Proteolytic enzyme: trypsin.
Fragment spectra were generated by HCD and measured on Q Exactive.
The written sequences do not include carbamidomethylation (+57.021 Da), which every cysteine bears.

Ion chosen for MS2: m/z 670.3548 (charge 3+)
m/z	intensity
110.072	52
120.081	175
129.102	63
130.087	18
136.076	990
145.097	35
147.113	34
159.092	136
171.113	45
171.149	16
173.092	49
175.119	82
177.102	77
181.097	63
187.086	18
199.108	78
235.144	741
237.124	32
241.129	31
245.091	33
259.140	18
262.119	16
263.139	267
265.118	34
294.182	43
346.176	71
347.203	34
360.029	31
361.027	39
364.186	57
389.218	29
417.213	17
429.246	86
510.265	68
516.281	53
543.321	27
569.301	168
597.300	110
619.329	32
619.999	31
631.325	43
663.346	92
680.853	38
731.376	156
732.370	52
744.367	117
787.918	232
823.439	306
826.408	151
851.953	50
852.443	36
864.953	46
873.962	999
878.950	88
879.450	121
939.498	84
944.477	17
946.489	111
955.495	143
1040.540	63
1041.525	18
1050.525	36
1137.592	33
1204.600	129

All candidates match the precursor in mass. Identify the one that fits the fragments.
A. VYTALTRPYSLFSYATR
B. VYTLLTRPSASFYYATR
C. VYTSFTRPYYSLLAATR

Result: A, VYTALTRPYSLFSYATR. Series b and y, matched ions: 15 for A, 8 for B and 7 for C.

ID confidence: 0.99
Labelled peaks: 120.081 [imm(F)] | 136.076 [imm(Y)] | 145.097 [internal-TA-CO] | 173.092 [internal-TA] | 175.119 [y1+] | 235.144 [a2+] | 237.124 [internal-YT-CO] | 259.140 [y2-NH3+] | 263.139 [b2+] | 265.118 [internal-YT] | 346.176 [b3-H2O+] | 347.203 [y3+] | 364.186 [b3+] | 417.213 [b4-H2O+] | 510.265 [y4+] | 597.300 [y5+] | 680.853 [y11++] | 731.376 [y12++] | 744.367 [y6+] | 787.918 [y13++] | 823.439 [y14++] | 864.953 [y15-H2O++] | 873.962 [y15++] | 944.477 [y8+] | 946.489 [y16-H2O++] | 955.495 [y16++] | 1204.600 [y10+]